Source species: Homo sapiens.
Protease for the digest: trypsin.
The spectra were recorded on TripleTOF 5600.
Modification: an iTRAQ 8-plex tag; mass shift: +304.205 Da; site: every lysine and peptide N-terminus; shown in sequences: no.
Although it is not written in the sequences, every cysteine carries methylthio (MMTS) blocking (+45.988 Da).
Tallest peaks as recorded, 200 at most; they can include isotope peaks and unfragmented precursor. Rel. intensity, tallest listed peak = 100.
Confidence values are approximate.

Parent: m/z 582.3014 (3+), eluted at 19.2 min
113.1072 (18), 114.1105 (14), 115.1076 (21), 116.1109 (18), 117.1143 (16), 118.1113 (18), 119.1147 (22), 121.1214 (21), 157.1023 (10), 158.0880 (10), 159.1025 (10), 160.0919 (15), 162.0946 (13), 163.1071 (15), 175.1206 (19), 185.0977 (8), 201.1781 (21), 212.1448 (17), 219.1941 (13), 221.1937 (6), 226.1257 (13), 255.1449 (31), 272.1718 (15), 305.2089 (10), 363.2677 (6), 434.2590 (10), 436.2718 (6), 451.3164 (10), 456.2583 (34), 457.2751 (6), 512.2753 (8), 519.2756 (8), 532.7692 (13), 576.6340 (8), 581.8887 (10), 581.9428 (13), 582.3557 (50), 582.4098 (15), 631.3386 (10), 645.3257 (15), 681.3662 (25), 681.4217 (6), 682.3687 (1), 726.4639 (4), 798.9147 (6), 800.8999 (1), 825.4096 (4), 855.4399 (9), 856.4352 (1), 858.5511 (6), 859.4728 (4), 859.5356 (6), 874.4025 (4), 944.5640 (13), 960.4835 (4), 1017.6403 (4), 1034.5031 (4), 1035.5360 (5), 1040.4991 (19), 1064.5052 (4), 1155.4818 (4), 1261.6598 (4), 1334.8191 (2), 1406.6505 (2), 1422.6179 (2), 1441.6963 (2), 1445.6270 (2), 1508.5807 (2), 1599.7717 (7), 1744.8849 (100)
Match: ERDGQSSPQPSPR, 0.99
PTMs: only the fixed ones
Calculated monoisotopic mass: 1743.8807 Da
Share of listed intensity explained: 52%
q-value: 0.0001
Source protein: F-actin-uncapping protein LRRC16A (CARMIL1, Q5VZK9)
Position in protein: 1309-1321
Neutral mass: 1743.882 Da
Stretches of unproven order: R2-D3, G4-Q5, P8-Q9, P10-S11
Fragment assignments: parent (1744.8849), y4 (456.2583), y2-NH3 (255.1449), y6 (681.3662), reporter (119.1147), reporter (115.1076), reporter (121.1214), y1 (175.1206), y10 (1040.4991), reporter (116.1109), reporter (118.1113), reporter (113.1072), reporter (117.1143), y2 (272.1718), b9^2 (645.3257), reporter (114.1105), b7^2 (532.7692), b1 (434.2590), y8 (855.4399), parent-NH3^3 (576.6340), b6-NH3 (960.4835), y6 13C (682.3687)